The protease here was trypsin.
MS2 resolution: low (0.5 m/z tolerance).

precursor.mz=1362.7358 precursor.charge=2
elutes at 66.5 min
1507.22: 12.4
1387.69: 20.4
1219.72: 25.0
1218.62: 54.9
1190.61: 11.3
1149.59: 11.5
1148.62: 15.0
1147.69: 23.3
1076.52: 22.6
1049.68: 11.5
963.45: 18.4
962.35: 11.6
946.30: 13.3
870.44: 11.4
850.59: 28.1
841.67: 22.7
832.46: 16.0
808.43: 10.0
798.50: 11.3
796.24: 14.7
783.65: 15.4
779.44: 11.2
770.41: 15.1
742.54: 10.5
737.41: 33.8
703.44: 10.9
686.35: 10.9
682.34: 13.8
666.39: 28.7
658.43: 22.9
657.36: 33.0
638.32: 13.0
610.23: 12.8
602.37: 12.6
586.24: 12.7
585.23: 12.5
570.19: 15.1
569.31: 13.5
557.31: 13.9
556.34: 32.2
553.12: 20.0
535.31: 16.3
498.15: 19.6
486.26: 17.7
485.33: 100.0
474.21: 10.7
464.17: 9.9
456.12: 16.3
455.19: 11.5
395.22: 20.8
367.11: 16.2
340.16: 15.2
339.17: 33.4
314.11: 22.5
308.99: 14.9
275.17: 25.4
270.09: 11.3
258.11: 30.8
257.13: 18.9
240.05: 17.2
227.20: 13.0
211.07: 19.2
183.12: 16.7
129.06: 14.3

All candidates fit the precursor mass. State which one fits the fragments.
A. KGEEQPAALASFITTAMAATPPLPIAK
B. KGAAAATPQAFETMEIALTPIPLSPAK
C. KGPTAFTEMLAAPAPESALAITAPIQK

KGPTAFTEMLAAPAPESALAITAPIQK, listed as C. Series b and y, matched ions: 3 for A, 2 for B and 18 for C.

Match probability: 99%
Peak labels: y2 (275.17), y4 (485.33), y5 (556.34), y6 (657.36), y7 (770.41), b5 (455.19), b6 (602.37), b7 (703.44), b8 (832.46), b9 (963.45), b10 (1076.52), b11 (1147.69), b12 (1218.62), b15++ (742.54), b17++ (850.59), y1-H2O (129.06), y2-H2O (257.13), y2-NH3 (258.11), b4-NH3 (367.11), b6-NH3 (585.23), b7-NH3 (686.35), a12 (1190.61), y4 M+1 (486.26), y5 M+1 (557.31), b11 M+1 (1148.62), b12 M+1 (1219.72)